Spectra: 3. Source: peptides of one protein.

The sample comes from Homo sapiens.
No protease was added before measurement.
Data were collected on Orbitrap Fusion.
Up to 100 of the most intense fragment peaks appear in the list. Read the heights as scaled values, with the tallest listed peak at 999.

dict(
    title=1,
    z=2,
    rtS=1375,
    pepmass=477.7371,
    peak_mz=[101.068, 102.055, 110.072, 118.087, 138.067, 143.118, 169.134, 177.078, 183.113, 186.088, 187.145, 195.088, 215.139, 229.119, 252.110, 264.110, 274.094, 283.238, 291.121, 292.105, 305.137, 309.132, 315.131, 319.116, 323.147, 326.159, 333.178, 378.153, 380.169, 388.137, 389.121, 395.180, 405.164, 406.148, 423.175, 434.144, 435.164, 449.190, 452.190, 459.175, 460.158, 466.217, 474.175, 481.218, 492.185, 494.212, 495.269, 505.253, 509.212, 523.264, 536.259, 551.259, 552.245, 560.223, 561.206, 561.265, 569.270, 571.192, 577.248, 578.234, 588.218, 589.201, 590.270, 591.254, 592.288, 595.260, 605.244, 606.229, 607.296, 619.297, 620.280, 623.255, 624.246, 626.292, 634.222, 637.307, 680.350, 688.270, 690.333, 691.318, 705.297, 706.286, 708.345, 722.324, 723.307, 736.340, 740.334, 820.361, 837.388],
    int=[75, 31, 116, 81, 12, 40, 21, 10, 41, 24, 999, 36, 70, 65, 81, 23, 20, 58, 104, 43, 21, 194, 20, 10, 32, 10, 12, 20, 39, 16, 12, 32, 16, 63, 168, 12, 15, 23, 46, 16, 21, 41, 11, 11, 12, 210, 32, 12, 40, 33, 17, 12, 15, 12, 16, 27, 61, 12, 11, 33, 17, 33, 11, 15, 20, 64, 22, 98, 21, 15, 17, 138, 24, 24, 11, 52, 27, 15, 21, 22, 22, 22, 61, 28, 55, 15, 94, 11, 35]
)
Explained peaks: [(102.055, "imm(E)"), (110.072, "imm(H)"), (118.087, "y1"), (186.088, "internal-NA"), (187.145, "a2"), (195.088, "internal-GH"), (215.139, "b2"), (229.119, "y2-H2O"), (252.110, "internal-HN"), (305.137, "y6-NH3++"), (309.132, "internal-NGH"), (315.131, "internal-NAE"), (323.147, "internal-HNA"), (380.169, "internal-GHNA"), (423.175, "internal-NGHN"), (452.190, "internal-HNAE"), (495.269, "a5"), (505.253, "b5-H2O"), (523.264, "b5"), (551.259, "y5-H2O"), (552.245, "y5-NH3"), (569.270, "y5"), (619.297, "b6-H2O"), (620.280, "b6-NH3"), (626.292, "y6"), (637.307, "b6"), (680.350, "a7"), (690.333, "b7-H2O"), (691.318, "b7-NH3"), (708.345, "b7"), (722.324, "y7-H2O"), (723.307, "y7-NH3"), (740.334, "y7"), (820.361, "b8-NH3"), (837.388, "b8")]
Assignment: TINGHNAEV [confident]

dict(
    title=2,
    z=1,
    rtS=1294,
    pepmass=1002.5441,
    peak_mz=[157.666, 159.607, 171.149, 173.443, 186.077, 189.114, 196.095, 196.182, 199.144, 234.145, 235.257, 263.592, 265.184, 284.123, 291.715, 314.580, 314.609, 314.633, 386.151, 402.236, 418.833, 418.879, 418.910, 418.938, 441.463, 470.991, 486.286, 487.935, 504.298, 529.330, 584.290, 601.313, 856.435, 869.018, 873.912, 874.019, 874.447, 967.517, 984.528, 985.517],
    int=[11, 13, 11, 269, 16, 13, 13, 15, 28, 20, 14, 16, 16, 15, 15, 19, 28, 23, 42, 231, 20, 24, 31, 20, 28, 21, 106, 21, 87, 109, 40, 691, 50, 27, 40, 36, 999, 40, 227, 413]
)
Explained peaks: [(171.149, "a2"), (199.144, "b2"), (234.145, "y2"), (284.123, "internal-DPA"), (402.236, "y4"), (486.286, "b4"), (584.290, "b5-NH3"), (601.313, "b5"), (856.435, "b8"), (984.528, "prec-H2O"), (985.517, "prec-NH3")]
Assignment: VVMRDPASK [confident]

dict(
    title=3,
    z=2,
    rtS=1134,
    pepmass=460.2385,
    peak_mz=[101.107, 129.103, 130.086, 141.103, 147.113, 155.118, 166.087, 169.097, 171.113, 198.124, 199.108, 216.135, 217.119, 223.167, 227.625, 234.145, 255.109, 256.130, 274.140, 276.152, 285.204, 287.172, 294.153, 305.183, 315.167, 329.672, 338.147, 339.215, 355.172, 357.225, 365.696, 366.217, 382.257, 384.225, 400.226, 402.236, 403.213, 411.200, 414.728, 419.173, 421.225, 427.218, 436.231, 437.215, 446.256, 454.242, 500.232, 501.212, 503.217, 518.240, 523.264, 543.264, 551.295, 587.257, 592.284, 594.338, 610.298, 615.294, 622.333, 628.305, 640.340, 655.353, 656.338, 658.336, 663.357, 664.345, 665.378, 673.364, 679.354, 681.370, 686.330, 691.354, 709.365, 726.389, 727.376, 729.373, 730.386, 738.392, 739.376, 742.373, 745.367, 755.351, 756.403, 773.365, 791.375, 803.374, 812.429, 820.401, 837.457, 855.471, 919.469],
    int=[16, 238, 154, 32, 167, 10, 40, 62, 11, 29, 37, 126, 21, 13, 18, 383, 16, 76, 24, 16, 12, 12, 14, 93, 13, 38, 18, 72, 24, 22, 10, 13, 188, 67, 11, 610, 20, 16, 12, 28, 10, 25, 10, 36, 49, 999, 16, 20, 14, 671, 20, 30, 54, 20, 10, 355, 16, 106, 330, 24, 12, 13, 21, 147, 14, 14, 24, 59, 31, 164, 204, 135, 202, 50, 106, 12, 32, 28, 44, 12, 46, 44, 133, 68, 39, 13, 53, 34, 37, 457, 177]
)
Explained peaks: [(101.107, "imm(K)"), (129.103, "y1-H2O"), (130.086, "y1-NH3"), (147.113, "y1"), (216.135, "y2-H2O"), (217.119, "y2-NH3"), (234.145, "y2"), (256.130, "internal-PAS"), (287.172, "y3-H2O"), (305.183, "y3"), (339.215, "b3-CH4SO"), (384.225, "y4-H2O"), (402.236, "y4"), (403.213, "b3"), (419.173, "internal-M(ox)RD"), (454.242, "b4-CH4SO"), (500.232, "b4-H2O"), (501.212, "b4-NH3"), (518.240, "b4"), (551.295, "b5-CH4SO"), (615.294, "b5"), (622.333, "b6-CH4SO"), (655.353, "y6-H2O"), (656.338, "y6-NH3"), (658.336, "a6"), (673.364, "y6"), (686.330, "b6"), (709.365, "b7-CH4SO"), (745.367, "a7"), (755.351, "b7-H2O"), (756.403, "y7-CH4SO"), (773.365, "b7"), (803.374, "y7-NH3"), (820.401, "y7"), (919.469, "prec")]
Assignment: VM(ox)RDPASK [confident]

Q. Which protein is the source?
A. Heterogeneous nuclear ribonucleoproteins A2/B1 (HNRNPA2B1, P22626).

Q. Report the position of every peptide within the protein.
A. VVMRDPASK (51-59), VMRDPASK (52-59), TINGHNAEV (176-184).

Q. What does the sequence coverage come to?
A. Residues covered: 18; residues in the protein: 353; coverage: 5%.